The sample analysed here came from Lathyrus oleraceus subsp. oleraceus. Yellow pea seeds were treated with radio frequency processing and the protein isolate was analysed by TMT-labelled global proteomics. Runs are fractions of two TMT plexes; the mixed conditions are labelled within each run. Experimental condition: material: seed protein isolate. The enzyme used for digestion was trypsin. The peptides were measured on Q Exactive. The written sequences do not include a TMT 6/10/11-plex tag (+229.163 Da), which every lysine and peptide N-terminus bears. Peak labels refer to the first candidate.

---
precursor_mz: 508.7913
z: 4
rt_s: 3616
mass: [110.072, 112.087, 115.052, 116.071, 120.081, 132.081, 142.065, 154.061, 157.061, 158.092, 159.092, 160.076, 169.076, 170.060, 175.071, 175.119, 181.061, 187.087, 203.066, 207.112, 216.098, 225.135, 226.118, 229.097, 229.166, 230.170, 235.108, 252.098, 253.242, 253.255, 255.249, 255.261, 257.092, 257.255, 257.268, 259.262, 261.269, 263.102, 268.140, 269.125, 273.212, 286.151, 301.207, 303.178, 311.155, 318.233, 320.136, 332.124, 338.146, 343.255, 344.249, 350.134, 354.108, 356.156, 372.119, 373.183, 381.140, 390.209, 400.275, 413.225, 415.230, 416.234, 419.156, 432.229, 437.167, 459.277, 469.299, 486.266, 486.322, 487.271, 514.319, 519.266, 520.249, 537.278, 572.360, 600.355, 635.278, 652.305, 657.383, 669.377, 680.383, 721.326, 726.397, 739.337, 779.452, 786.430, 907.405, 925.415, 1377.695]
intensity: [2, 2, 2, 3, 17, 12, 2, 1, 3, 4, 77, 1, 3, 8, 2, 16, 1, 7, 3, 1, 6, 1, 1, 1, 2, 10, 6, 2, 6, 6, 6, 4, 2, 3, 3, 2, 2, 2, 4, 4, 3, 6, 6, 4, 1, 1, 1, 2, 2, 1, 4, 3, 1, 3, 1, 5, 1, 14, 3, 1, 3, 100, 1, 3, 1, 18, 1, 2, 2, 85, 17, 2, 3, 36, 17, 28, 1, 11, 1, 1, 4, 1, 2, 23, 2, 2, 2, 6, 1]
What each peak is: y1 (175.119), y3 (413.225), y6 (680.383), y7 (779.452), b1 (343.255), b2 (400.275), b3 (514.319), y1-NH3 (158.092), y5-H2O++ (303.178), a3 (486.322), imm. H (110.072), imm. R-NH3 (112.087), cleaved tag (230.170)
Call: IGNPLEEGTLVGPLHTR, probability 90%
PTMs: only the fixed ones
Elemental formula: C87[13C]4H151N24[15N]O27
Calculated monoisotopic mass: 2031.1316 Da
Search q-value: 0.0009
Apparently also in the isolation window: ADAIWSDFSQR (3+, m/z 508.93): y3 (390.209), b2 (416.234), b3 (487.271), y4 (537.278), b4 (600.355), y5 (652.305), y6 (739.337), b5 (786.430), y7 (925.415)